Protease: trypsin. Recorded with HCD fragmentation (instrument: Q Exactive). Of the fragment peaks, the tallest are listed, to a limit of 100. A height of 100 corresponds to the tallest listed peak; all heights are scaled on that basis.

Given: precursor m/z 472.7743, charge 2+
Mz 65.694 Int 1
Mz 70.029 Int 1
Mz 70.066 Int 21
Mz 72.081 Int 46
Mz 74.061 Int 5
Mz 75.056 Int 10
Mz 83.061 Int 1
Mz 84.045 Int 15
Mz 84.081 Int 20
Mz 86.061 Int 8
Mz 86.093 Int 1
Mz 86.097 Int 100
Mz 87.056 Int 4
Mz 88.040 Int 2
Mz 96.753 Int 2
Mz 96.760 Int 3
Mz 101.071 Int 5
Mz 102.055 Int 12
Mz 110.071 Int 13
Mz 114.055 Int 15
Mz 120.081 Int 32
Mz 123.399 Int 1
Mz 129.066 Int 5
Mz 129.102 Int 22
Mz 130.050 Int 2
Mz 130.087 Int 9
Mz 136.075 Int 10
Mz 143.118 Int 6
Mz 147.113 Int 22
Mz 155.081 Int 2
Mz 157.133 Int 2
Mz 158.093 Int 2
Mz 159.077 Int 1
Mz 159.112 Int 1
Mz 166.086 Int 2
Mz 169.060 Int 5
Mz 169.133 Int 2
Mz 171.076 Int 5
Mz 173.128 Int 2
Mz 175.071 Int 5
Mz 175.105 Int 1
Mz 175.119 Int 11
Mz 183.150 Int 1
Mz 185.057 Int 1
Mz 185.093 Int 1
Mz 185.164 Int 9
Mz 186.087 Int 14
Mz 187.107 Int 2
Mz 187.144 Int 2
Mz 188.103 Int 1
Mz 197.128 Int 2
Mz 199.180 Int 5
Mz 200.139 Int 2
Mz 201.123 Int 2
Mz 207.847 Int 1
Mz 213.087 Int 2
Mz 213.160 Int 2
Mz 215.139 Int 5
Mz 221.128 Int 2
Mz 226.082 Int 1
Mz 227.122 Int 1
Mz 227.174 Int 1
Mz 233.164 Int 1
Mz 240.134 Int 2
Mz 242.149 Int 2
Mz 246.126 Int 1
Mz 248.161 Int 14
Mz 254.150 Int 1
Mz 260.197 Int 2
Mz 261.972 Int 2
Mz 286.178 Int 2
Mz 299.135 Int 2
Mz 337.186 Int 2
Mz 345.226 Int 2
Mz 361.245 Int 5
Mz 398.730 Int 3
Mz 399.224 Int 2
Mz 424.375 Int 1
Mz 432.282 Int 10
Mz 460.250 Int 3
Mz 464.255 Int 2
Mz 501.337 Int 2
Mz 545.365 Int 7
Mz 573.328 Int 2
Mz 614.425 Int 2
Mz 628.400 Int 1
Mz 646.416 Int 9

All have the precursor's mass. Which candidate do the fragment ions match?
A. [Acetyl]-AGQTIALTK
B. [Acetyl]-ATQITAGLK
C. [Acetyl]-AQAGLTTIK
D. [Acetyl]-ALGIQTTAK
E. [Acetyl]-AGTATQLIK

A, that is, [Acetyl]-AGQTIALTK.

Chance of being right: 0.99
Ions assigned:
imm. T: 74.061
imm. Q-NH3: 84.045
imm. K-NH3: 84.081
a1: 86.061
imm. L/I: 86.097
imm. Q: 101.071
b1: 114.055
y1-H2O: 129.102
y1-NH3: 130.087
y1: 147.113
b2: 171.076
y2: 248.161
internal TIA: 286.178
b3: 299.135
y3: 361.245
y4: 432.282
y5: 545.365
y6-H2O: 628.400
y6: 646.416